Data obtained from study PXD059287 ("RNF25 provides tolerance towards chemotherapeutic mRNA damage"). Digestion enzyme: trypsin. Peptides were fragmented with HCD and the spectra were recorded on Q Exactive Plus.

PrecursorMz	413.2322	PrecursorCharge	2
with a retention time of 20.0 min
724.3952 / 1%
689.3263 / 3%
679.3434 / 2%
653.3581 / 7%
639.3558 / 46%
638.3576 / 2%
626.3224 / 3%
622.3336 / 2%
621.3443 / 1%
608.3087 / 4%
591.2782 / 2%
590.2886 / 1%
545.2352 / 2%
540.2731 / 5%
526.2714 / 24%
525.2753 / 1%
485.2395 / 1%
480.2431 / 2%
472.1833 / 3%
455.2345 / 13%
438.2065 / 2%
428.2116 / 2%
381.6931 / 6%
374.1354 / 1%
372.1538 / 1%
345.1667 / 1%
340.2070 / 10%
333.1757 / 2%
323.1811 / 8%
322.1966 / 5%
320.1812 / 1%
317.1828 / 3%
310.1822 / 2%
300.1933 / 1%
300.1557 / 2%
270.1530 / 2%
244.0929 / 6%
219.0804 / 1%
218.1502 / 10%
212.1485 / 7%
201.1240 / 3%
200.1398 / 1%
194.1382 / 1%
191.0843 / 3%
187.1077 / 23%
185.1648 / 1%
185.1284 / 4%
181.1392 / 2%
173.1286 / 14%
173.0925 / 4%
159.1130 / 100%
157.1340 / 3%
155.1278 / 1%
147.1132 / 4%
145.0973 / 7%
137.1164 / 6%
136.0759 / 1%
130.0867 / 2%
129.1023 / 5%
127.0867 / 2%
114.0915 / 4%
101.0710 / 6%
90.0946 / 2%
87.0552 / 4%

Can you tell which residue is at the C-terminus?
K = lysine.

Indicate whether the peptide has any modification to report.
Yes, this peptide carries a heavy SILAC label on K8.

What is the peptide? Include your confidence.
1) SVLADQGK(+8) [99%]

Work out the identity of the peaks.
Q immonium at 101.0710, y1-H2O at 137.1164, y1 at 155.1278, internal LA-CO at 157.1340, a2 at 159.1130, internal LA at 185.1284, b2 at 187.1077, y2-H2O at 194.1382, y2 at 212.1485, internal DQ at 244.0929, internal LAD at 300.1557, b3 at 300.1933, y6^2 at 320.1812, y3-H2O at 322.1966, y3-NH3 at 323.1811, y3 at 340.2070, internal ADQG at 372.1538, internal LADQ at 428.2116, y4-NH3 at 438.2065, y4 at 455.2345, y5 at 526.2714, y6-H2O at 621.3443, y6-NH3 at 622.3336, y6 at 639.3558

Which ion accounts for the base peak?
The peak at m/z 159.1130 belongs to a2, i.e. the first 2 residues (SV), charge 1+, minus CO.

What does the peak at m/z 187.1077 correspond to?
m/z 187.1077 is labelled b2, which refers to the first 2 residues (SV), charge 1+.